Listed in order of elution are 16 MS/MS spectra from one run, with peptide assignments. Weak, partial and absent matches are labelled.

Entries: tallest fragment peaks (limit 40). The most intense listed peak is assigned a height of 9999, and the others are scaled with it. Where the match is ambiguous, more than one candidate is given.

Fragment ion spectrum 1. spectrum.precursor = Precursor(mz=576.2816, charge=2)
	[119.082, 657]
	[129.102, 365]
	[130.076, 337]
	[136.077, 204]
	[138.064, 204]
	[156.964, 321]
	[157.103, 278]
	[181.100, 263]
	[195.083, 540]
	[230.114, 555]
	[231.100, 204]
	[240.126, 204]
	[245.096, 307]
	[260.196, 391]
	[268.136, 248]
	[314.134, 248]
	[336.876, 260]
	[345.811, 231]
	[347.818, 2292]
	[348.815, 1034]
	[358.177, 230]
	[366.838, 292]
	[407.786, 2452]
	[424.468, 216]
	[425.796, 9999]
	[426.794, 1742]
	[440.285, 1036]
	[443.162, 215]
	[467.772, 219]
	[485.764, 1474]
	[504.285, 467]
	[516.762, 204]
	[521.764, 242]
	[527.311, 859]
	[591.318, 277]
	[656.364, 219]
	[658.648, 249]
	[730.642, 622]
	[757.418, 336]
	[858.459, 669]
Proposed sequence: no reliable match
Measured neutral mass: 1150.549 Da

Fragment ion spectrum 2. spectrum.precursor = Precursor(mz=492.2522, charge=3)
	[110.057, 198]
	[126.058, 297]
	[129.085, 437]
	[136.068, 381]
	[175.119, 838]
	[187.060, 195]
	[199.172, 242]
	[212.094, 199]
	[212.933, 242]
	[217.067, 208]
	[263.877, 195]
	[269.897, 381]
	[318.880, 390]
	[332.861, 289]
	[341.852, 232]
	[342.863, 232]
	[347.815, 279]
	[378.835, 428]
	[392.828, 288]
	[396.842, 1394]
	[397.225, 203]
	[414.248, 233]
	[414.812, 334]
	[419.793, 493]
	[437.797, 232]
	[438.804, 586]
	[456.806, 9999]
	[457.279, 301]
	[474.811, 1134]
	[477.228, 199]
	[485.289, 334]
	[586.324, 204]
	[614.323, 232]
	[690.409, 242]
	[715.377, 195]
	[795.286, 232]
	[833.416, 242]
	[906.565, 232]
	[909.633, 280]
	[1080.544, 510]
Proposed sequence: RVSAAEESQWRR, 65%
Measured neutral mass: 1473.735 Da
Fragment matches: 175.119 -> y1, 485.289 -> b5, 414.248 -> b4, 614.323 -> b6, 397.225 -> b4-17, 715.377 -> y5-17

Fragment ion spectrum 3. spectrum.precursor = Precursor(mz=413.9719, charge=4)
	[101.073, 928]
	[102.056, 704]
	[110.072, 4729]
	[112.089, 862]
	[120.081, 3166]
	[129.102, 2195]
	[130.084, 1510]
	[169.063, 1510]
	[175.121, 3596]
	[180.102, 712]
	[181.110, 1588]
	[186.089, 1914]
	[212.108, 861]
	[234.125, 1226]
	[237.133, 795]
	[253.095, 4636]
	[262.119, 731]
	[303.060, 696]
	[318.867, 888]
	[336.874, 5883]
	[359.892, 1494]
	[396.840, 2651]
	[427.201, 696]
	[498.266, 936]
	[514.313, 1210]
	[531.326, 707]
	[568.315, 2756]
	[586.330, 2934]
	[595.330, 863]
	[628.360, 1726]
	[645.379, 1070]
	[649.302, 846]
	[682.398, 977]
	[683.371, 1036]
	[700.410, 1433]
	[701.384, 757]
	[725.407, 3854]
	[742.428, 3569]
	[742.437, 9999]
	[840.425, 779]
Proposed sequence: LGQNFVHDPNTVRR, 70%
Measured neutral mass: 1651.858 Da
Fragment matches: 110.072 -> immonium H, 725.407 -> y6-17, 175.121 -> y1, 742.428 -> y6, 120.081 -> immonium F, 628.360 -> y5-17, 514.313 -> y4-17, 645.379 -> y5, 101.073 -> immonium Q, 112.089 -> immonium R-17, 840.425 -> y7-17, 531.326 -> y4

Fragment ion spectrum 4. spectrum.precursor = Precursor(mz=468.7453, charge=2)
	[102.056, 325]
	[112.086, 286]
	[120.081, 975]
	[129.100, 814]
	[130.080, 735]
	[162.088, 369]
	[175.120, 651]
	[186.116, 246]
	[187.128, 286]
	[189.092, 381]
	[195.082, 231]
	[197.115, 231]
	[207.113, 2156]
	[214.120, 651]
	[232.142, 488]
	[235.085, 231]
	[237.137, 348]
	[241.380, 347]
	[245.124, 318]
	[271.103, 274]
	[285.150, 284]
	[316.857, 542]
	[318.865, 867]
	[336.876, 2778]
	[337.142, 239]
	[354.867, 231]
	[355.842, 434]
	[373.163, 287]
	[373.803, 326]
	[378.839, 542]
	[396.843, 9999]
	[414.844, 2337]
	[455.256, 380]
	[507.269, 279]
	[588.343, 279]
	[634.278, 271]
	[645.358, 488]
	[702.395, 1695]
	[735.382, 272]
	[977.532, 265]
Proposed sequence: SFGGVQVSR, 75%
Measured neutral mass: 935.476 Da
Fragment matches: 207.113 -> a2, 702.395 -> y7, 120.081 -> immonium F, 175.120 -> y1, 645.358 -> y6, 245.124 -> y2-17, 112.086 -> immonium R-17, 588.343 -> y5

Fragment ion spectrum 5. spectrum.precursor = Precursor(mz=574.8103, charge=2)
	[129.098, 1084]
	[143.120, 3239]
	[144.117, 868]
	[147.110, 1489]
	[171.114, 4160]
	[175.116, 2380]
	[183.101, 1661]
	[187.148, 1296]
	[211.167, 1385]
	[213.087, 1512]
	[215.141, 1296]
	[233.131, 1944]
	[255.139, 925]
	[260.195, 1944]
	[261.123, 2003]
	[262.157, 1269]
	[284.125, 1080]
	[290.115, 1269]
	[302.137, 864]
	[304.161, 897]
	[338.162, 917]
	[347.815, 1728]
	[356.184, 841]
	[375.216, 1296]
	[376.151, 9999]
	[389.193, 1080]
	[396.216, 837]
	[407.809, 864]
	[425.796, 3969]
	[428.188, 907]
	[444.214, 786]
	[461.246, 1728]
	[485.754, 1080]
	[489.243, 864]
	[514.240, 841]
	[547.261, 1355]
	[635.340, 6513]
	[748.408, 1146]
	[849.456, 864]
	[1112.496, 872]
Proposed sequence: VAETIPYDLK, 80%
Measured neutral mass: 1147.606 Da
Fragment matches: 635.340 -> y5, 171.114 -> b2, 143.120 -> a2, 260.195 -> y2, 147.110 -> y1, 375.216 -> y3, 748.408 -> y6, 849.456 -> y7

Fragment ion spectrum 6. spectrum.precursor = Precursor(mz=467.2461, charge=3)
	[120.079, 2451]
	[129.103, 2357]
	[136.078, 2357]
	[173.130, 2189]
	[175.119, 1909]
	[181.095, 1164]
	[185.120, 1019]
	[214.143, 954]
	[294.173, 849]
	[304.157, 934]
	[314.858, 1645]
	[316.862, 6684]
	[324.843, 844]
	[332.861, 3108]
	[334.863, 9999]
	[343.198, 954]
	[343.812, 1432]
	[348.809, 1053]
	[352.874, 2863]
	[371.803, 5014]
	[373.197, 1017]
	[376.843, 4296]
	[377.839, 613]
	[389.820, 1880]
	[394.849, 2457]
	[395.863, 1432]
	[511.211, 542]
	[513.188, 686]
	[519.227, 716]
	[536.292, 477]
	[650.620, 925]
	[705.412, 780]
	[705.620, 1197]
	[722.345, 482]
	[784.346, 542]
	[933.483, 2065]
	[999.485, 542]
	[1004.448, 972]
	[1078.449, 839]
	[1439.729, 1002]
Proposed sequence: unidentified
Measured neutral mass: 1398.716 Da

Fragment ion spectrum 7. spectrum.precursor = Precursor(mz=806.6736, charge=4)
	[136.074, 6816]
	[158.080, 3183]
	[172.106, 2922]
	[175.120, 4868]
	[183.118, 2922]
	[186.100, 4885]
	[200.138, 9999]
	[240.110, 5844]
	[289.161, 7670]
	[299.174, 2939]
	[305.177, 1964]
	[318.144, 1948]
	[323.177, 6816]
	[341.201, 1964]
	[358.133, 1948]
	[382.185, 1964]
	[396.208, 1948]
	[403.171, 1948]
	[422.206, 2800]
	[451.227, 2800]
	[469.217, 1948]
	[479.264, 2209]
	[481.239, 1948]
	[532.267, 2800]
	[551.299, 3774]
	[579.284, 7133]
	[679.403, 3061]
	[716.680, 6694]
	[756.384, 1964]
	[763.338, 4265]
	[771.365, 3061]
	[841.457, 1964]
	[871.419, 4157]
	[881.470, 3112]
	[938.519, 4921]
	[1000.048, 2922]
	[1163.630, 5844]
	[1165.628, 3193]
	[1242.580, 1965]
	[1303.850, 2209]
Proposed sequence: QVPPQQQYQQPGQIGQVRPQPPVIAGDGGR, 60%
Measured neutral mass: 3222.665 Da
Fragment matches: 200.138 -> a2, 289.161 -> y3, 136.074 -> immonium Y, 1163.630 -> y12, 938.519 -> y10, 175.120 -> y1, 299.174 -> int(GQI), 1000.048 -> y20^2, 841.457 -> y9

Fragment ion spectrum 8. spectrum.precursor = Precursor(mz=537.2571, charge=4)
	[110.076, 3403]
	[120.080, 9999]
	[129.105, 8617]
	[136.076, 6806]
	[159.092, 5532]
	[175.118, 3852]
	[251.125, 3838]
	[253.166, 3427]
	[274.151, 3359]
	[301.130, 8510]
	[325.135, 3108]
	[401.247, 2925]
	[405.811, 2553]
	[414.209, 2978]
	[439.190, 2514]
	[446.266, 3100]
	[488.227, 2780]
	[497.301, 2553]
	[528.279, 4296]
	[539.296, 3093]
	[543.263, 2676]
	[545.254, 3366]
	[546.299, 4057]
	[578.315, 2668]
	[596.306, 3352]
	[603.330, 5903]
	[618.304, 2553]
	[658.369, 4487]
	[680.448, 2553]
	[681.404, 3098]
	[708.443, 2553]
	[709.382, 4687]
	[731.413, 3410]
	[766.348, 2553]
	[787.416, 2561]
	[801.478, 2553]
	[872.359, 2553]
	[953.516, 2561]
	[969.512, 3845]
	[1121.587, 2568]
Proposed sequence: YHLGSEGQHLQMFGDGEIK, 40%
Measured neutral mass: 2144.999 Da
Fragment matches: 120.080 -> immonium F, 301.130 -> b2, 136.076 -> immonium Y, 446.266 -> y4, 414.209 -> b3, 618.304 -> y6

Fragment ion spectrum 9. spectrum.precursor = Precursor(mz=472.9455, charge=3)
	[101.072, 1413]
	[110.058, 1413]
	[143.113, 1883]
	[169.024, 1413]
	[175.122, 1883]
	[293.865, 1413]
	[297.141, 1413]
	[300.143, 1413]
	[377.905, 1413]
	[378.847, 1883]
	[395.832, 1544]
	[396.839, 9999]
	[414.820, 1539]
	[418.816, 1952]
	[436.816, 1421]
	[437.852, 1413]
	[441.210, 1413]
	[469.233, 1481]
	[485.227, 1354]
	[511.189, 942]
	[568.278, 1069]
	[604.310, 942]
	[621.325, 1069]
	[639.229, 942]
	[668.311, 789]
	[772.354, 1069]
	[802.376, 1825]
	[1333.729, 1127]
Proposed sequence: no confident match
Measured neutral mass: 1415.815 Da

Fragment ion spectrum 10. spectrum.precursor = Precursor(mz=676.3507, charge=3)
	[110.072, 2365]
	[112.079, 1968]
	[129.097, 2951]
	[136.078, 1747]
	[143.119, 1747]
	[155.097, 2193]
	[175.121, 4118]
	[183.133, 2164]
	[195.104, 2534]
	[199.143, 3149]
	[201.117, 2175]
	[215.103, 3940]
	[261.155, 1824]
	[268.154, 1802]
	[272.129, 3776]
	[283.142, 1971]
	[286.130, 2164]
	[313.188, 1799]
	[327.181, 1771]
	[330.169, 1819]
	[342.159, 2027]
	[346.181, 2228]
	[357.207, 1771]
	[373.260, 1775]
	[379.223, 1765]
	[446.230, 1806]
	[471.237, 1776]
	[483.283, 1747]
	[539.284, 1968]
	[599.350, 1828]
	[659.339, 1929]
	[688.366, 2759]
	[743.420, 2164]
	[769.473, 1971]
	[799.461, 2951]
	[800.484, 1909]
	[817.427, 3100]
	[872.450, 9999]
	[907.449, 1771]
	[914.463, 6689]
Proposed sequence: NLRYPLDQLPEEADVVR, 50%
Measured neutral mass: 2026.030 Da
Fragment matches: 872.450 -> b7, 914.463 -> y8, 175.121 -> y1, 688.366 -> y6, 373.260 -> y3, 379.223 -> b6^2, 136.078 -> immonium Y

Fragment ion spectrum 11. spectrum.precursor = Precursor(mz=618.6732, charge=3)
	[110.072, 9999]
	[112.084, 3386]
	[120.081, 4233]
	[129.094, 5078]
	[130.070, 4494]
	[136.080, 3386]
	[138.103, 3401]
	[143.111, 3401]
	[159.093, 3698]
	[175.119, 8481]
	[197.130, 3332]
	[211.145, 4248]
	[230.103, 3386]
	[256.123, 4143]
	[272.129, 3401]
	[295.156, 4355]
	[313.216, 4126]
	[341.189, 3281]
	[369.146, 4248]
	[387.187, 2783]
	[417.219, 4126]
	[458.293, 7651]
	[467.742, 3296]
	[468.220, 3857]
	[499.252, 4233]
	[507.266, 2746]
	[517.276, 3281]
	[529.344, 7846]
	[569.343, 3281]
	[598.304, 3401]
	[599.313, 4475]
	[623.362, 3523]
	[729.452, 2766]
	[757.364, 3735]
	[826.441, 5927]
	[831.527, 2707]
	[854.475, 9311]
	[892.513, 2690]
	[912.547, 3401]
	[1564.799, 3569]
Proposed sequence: LNDRVIDSPDSLIAAVR, 80%
Measured neutral mass: 1852.998 Da
Fragment matches: 175.119 -> y1, 529.344 -> y5, 826.441 -> b7, 729.452 -> y7

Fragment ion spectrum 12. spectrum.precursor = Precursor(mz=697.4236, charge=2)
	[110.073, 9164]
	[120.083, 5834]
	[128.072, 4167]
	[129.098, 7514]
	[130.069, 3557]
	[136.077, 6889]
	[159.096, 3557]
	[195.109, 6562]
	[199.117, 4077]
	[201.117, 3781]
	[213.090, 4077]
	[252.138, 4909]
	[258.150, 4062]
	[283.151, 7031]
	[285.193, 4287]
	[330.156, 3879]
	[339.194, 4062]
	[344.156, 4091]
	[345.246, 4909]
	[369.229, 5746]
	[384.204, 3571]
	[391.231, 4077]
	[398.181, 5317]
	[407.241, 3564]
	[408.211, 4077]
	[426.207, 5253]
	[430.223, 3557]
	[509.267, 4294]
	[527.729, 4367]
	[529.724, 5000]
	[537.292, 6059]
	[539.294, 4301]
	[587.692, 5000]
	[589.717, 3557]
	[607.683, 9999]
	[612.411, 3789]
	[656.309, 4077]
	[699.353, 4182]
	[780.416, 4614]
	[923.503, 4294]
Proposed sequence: not identified
Measured neutral mass: 1392.833 Da

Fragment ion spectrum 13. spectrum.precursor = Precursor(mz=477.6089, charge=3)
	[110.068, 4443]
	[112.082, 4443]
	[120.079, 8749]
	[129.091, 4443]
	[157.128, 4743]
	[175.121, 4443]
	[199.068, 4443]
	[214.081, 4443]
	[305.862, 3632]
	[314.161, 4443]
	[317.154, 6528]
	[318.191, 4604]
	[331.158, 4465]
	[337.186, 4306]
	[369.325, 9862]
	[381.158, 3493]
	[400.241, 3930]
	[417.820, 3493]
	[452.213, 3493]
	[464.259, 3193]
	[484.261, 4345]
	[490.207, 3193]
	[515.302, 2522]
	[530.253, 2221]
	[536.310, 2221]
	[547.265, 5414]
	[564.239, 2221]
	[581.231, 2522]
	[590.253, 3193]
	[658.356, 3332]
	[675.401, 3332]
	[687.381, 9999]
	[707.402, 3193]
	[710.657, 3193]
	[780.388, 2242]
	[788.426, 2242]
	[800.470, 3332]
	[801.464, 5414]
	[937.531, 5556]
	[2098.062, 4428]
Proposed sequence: unidentified
Measured neutral mass: 1429.805 Da

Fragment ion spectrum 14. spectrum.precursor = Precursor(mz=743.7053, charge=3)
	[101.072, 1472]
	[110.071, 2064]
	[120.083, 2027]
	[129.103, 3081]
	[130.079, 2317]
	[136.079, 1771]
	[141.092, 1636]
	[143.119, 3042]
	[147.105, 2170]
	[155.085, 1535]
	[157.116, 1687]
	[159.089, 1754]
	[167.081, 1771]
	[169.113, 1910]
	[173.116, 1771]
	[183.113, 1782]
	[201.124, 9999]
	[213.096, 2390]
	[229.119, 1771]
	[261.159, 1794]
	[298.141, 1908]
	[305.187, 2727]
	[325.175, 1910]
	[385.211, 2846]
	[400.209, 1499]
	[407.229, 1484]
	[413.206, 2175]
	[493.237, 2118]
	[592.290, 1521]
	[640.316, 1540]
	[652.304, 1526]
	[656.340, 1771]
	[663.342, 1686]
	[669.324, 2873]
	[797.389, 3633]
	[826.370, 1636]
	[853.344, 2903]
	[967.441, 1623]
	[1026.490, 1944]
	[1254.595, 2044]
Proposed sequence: none found
Measured neutral mass: 2228.094 Da

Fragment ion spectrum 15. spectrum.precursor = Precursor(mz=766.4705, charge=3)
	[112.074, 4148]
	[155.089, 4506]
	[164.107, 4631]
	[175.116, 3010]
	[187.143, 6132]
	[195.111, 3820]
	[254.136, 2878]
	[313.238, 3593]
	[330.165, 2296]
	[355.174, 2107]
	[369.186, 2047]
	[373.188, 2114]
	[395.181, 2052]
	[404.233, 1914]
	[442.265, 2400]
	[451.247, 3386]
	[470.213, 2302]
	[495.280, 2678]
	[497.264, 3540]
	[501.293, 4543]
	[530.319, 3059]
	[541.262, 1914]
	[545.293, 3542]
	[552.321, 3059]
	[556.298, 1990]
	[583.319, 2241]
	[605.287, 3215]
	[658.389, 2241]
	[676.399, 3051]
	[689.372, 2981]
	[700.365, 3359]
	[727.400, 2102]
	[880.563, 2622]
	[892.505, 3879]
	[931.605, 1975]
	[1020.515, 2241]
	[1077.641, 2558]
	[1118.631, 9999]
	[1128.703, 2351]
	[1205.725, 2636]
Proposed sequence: no peptide assigned
Measured neutral mass: 2296.390 Da

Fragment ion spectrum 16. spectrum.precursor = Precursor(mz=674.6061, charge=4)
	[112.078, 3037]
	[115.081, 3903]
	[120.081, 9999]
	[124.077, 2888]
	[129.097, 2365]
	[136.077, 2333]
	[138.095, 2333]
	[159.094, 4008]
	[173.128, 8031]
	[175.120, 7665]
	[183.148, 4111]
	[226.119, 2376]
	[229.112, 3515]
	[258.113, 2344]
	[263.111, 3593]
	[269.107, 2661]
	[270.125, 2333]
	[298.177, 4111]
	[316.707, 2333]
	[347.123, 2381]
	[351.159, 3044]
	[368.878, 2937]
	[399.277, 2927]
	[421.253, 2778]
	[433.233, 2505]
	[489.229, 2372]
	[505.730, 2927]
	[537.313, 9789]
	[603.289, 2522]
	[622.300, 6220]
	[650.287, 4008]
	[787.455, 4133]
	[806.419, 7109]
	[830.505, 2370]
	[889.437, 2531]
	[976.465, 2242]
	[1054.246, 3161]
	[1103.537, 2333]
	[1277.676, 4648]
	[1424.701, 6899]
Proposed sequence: SIPLSLIDFATIFEGERPGDSFKR, 60%
Measured neutral mass: 2694.395 Da
Fragment matches: 120.081 -> immonium F, 537.313 -> y4, 173.128 -> a2, 175.120 -> y1, 806.419 -> y7, 1424.701 -> y12, 298.177 -> b3

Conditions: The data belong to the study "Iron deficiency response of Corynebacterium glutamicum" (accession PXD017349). Sample organism: Corynebacterium glutamicum ATCC 13032. Conditions of this sample: strain: ATCC 13032; genotype: wild type; material: cells; medium: glucose minimal medium; time: late exponential phase; treatment: regular iron; dose: 36 µM iron. The digestion used trypsin. Instrument used: TripleTOF 6600.